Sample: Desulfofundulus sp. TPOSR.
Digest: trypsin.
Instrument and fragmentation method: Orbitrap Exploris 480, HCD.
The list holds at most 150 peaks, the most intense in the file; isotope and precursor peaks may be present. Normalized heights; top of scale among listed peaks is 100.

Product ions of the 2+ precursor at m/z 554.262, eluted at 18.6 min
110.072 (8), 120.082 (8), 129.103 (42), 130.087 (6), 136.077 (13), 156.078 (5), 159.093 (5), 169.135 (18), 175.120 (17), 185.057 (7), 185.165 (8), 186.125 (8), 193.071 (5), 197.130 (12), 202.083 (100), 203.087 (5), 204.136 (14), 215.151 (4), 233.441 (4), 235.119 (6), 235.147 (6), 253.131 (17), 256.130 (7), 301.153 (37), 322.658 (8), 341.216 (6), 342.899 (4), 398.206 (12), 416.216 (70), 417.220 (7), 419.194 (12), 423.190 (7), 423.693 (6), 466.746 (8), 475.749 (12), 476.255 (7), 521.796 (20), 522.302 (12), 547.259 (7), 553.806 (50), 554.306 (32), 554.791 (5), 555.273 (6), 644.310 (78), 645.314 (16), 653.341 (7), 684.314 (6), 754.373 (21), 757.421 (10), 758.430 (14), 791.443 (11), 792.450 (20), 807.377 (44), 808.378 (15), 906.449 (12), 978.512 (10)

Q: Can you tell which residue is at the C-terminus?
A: It is lysine (K).

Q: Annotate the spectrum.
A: 204.136 y2 | 416.216 y4 | 547.259 y5 | 644.310 y6 | 322.658 y6 2+ | 807.377 y7 | 906.449 y8 | 202.083 b2 | 301.153 b3 | 129.103 y1-H2O | 130.087 y1-NH3 | 186.125 y2-H2O | 398.206 y4-H2O | 185.057 b2-NH3 | 136.077 imm(Y) | 203.087 b2 iso1 | 417.220 y4 iso1 | 645.314 y6 iso1 | 808.378 y7 iso1

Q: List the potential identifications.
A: SNVYPMPDGK
ID confidence: very high

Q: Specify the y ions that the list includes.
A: y2, y4, y5, y6, y7 and y8.

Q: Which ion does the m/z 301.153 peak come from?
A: The peak at m/z 301.153 is the ion b3, which here means the first 3 residues (SNV), charge 1+.